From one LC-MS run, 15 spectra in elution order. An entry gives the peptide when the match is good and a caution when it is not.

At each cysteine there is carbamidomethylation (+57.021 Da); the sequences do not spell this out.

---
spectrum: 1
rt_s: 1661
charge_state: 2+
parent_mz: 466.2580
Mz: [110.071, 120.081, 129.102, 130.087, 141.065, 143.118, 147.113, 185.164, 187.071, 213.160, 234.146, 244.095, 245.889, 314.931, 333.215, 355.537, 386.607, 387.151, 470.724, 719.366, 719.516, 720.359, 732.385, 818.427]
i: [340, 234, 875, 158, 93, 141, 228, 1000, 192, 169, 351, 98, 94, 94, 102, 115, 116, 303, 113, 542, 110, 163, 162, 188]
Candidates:
1) LVGEEAVSK [95%]
Fragment annotation:
| m/z | ion |
|---|---|
| 129.102 | y1-H2O |
| 130.087 | y1-NH3 |
| 147.113 | y1 |
| 185.164 | a2 |
| 187.071 | int. GE |
| 213.160 | b2 |
| 234.146 | y2 |
| 333.215 | y3 |
| 387.151 | int. GEEA |
| 719.366 | y7 |
| 818.427 | y8 |

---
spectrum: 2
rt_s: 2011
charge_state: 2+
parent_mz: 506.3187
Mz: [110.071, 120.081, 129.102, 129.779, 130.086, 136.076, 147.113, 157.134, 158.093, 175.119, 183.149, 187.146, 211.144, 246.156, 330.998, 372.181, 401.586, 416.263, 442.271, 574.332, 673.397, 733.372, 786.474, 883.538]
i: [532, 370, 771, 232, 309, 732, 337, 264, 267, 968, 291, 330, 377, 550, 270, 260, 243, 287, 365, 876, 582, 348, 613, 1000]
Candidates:
1) KPLVSGAALR [95%]
Fragment annotation:
| m/z | ion |
|---|---|
| 158.093 | y1-NH3 |
| 175.119 | y1 |
| 183.149 | int. PL-CO |
| 211.144 | int. PL |
| 442.271 | y9++ |
| 574.332 | y6 |
| 673.397 | y7 |
| 786.474 | y8 |
| 883.538 | y9 |

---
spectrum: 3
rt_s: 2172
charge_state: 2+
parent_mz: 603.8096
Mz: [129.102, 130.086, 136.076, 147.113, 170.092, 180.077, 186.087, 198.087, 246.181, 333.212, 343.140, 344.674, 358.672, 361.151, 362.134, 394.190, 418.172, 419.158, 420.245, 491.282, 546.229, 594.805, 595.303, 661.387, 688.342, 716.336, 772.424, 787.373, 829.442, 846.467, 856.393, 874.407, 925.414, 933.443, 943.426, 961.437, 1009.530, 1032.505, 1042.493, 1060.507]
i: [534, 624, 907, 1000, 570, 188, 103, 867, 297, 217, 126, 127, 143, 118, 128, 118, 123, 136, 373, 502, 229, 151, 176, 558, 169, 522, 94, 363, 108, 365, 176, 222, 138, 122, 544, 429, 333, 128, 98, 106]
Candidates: unknown

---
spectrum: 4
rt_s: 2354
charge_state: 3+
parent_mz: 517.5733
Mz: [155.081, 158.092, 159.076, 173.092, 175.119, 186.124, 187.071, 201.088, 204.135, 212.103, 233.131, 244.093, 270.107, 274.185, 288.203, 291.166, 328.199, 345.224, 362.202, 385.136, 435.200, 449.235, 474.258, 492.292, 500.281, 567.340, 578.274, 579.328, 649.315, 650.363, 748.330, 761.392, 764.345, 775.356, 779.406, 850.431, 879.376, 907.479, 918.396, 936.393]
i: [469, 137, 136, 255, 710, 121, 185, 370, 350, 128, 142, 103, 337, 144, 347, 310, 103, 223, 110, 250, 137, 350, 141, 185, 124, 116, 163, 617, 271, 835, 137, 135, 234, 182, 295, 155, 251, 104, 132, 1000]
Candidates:
1) RYDTPDEAEADIR [55%]
Fragment annotation:
| m/z | ion |
|---|---|
| 158.092 | y1-NH3 |
| 175.119 | y1 |
| 288.203 | y2 |
| 435.200 | b3 |
| 474.258 | y4 |
| 748.330 | b6 |

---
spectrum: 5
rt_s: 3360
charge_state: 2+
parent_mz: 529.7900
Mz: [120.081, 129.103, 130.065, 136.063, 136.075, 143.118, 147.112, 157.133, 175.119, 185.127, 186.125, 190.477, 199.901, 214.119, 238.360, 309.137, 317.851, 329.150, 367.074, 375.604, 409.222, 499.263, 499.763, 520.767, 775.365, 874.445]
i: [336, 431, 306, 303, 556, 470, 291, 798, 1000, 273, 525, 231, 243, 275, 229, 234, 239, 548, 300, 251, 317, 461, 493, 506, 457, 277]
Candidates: unknown

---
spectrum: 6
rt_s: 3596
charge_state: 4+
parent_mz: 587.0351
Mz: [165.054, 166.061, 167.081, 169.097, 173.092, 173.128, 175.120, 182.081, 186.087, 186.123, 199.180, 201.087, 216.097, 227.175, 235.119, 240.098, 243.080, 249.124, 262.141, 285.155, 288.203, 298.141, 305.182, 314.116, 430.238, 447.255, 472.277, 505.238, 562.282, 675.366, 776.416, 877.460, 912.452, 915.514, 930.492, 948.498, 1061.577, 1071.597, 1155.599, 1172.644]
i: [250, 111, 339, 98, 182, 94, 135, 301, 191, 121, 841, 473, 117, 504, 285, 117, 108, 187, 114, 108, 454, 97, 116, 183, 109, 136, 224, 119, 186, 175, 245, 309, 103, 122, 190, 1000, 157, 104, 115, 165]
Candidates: not identified
Seems to contain ions of: ILATTLDAATGK [z=2] - b2 227.175, y3 305.182, y5 447.255, y6 562.282, y7 675.366, y8 776.416, y9 877.460, y10 948.498, y11 1061.577

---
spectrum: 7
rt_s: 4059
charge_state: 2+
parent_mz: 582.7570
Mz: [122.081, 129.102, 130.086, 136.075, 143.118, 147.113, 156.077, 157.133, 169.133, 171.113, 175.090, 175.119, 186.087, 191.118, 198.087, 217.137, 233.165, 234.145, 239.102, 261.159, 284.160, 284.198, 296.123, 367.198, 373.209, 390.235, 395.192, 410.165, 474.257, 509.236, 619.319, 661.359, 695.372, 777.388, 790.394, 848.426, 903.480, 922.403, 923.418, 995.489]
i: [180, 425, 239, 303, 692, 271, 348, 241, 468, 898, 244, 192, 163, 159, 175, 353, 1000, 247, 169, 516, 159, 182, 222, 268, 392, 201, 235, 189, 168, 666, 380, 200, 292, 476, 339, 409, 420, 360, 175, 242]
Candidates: no confident match

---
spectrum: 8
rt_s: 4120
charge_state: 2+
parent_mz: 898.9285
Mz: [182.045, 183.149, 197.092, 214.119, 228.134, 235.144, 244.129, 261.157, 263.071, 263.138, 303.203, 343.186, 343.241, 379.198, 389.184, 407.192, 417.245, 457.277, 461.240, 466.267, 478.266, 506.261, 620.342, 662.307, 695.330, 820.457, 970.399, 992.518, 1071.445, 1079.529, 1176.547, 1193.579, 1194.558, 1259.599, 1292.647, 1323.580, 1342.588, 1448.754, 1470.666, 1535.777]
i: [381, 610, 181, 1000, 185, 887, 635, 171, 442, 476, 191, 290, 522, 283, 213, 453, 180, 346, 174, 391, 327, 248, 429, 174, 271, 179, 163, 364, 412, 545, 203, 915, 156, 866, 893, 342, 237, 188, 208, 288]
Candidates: none found

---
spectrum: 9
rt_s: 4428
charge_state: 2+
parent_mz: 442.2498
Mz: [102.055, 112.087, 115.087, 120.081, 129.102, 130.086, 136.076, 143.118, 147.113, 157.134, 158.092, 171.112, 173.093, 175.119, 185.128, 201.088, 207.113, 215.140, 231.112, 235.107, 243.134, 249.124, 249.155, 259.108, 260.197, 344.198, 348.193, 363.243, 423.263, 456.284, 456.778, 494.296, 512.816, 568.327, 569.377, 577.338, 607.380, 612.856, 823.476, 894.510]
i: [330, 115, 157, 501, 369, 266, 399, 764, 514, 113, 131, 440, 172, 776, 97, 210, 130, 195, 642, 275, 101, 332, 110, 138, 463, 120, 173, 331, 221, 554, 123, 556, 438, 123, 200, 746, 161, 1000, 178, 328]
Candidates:
1) EFIAYLK [95%]
Fragment annotation:
| m/z | ion |
|---|---|
| 102.055 | a1 |
| 120.081 | imm F |
| 129.102 | y1-H2O |
| 130.086 | y1-NH3 |
| 136.076 | imm Y |
| 147.113 | y1 |
| 249.124 | a2 |
| 259.108 | b2-H2O |
| 260.197 | y2 |
| 348.193 | int. IAY |
| 423.263 | y3 |
| 494.296 | y4 |
| 607.380 | y5 |

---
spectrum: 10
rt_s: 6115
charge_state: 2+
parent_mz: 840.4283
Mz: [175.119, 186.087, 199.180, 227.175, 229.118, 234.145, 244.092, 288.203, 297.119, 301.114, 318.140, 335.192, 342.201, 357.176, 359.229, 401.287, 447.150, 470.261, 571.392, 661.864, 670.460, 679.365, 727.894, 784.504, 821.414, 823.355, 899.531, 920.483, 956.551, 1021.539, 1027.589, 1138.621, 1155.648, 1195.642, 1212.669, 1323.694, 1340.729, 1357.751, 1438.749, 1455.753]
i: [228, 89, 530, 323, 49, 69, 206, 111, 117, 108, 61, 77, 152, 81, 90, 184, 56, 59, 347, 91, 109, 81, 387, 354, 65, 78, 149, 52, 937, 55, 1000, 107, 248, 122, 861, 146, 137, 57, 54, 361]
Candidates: unassigned

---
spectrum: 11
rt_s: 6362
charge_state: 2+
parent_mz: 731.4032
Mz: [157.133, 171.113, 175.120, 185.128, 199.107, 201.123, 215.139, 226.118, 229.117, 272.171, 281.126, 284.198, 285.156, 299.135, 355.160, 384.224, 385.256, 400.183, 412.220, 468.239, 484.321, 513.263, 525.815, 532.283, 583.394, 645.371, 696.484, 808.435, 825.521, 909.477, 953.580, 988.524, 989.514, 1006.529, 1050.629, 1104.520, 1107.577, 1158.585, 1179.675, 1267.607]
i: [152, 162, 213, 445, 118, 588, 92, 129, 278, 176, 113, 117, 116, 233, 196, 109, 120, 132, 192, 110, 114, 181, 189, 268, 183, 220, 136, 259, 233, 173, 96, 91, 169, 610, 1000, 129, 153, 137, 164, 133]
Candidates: unidentified
Seems to contain ions of: DLGNLPSNICTPTYLANTAR [z=3] - y1 175.120, b2 229.117, b4 400.183, b5 513.263, y5 532.283, y6 645.371, y7 808.435, y8 909.477, y9 1006.529, y10 1107.577, y11 1267.607

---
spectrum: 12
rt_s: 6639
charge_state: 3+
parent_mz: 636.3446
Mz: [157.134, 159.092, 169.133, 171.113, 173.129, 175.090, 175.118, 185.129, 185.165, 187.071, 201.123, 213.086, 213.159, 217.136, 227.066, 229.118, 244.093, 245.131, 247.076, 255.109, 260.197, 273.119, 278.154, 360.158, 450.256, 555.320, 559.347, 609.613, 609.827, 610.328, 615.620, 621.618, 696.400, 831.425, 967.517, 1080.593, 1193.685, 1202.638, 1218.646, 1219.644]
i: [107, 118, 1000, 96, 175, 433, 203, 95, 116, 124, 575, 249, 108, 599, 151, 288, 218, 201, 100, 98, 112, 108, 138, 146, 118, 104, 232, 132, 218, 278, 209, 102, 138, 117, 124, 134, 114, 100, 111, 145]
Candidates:
1) DQGNTVVIIEHNLDVIK [90%]
Fragment annotation:
| m/z | ion |
|---|---|
| 227.066 | b2-NH3 |
| 244.093 | b2 |
| 260.197 | y2 |
| 273.119 | a3 |
| 967.517 | y8 |
| 1080.593 | y9 |
| 1193.685 | y10 |

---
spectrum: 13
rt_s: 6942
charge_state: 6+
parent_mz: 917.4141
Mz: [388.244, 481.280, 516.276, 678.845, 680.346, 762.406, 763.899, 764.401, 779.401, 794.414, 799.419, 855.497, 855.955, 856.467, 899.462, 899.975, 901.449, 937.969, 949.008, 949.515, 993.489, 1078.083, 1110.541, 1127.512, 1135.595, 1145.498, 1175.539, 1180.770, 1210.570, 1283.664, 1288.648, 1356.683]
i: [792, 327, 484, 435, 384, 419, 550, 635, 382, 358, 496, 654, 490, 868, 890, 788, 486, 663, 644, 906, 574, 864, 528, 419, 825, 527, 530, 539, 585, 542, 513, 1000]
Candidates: not identified

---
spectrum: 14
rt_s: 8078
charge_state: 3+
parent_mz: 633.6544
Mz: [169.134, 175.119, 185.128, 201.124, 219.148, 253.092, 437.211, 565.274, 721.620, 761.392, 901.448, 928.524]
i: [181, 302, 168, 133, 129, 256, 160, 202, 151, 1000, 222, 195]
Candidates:
1) VTLMSAIAFGM(ox)PVQFDR [50%]
2) VTLM(ox)SAIAFGMPVQFDR [40%]
These differ only in where the modification sits.
Fragment annotation, assuming the first:
| m/z | ion |
|---|---|
| 175.119 | y1 |
| 185.128 | int. AI |
| 201.124 | b2 |
| 437.211 | y3 |
| 565.274 | y4 |
| 761.392 | y6 |
| 901.448 | y8-CH4SO |

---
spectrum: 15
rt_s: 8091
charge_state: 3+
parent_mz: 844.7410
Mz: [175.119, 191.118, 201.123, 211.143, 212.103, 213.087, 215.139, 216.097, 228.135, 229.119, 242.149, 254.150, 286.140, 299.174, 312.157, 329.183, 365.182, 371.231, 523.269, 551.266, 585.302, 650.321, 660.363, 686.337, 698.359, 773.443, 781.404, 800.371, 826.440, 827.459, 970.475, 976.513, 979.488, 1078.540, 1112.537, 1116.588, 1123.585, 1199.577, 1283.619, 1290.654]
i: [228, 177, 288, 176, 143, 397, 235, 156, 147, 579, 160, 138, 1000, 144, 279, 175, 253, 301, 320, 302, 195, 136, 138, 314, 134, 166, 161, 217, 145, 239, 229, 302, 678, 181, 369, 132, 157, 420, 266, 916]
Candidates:
1) (pyro)-QPVGWVIGNEGGGVSPEWMAHVSR [90%]
Fragment annotation:
| m/z | ion |
|---|---|
| 175.119 | y1 |
| 365.182 | b4 |
| 523.269 | a5 |
| 551.266 | b5 |
| 650.321 | b6 |
| 1112.537 | y9 |
| 1199.577 | y10 |

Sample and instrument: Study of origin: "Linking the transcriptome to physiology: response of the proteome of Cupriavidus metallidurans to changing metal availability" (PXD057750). The sample is from Cupriavidus metallidurans CH34. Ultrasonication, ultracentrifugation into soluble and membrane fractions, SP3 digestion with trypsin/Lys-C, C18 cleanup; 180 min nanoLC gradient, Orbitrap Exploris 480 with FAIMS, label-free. Experimental condition: medium: Tris-buffered mineral salt medium with sodium gluconate. The digest was prepared with trypsin. Peptides were fragmented with HCD and the spectra were recorded on Orbitrap Exploris 480.